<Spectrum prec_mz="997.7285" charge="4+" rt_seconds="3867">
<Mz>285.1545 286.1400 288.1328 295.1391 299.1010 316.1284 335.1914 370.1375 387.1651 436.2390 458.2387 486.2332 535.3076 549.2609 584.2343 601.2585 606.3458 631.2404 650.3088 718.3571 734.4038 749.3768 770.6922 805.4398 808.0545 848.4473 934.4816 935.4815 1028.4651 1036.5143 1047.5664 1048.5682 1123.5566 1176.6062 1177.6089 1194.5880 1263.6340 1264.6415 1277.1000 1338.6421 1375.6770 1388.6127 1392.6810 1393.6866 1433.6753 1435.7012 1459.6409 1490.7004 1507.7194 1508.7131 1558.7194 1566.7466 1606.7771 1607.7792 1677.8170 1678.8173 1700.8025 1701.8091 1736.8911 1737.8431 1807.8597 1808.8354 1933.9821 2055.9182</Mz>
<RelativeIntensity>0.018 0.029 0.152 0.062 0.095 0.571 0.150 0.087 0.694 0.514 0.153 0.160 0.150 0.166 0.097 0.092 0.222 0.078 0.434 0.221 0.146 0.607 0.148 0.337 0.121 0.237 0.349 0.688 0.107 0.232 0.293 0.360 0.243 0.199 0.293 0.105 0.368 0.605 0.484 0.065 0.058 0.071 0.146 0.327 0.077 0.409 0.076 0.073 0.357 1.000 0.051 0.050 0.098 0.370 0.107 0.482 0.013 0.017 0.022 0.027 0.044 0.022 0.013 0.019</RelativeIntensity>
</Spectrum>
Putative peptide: ALMGSFDDKVEDHGVVMSHPVGIMPGSASTSVVTSSEAR 90%
Mods: none
Theoretical neutral mass: 3986.8812 Da
Error: +0.9 ppm
Explained intensity: 30%
Backbone bonds with an ion: 13 of 38
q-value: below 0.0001
From protein: Nuclear receptor corepressor 1 (Ncor1, Q60974)
Residues: 2284-2322
Taxon: Mus musculus
Observed mass: 3986.885 Da
Marked peaks:
- y9, 935.4815
- y7, 749.3768
- b24^2, 1277.1000
- y6, 650.3088
- y15, 1435.7012
- y11, 1123.5566
- y8, 848.4473
- y10, 1036.5143
- y15^2, 718.3571
- y5, 549.2609
- b23^3, 808.0545
- b19^2, 1028.4651
- y12, 1194.5880
- y14, 1338.6421
- y16, 1566.7466
- b19, 2055.9182
- b16+i, 1701.8091
- b16, 1700.8025
Further peaks fit a co-eluting peptide: WEAVDESELEAQAVTTSK (2+, m/z 996.97): b2 316.1284, y3 335.1914, b3 387.1651, y4 436.2390, b4 486.2332, y5 535.3076, b5 601.2585, y6 606.3458, y7 734.4038, y8 805.4398, y9 934.4816, y10 1047.5664, y11 1176.6062, y12 1263.6340, y13 1392.6810, y14 1507.7194, y15 1606.7771, y16 1677.8170

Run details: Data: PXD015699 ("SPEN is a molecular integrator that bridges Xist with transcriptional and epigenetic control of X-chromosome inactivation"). The biological source of the sample is Mus musculus. Experimental condition: material: nuclear extract; extract: GFP-trap immunoprecipitate. The sample was digested using trypsin. Measured on Q Exactive HF-X (HCD).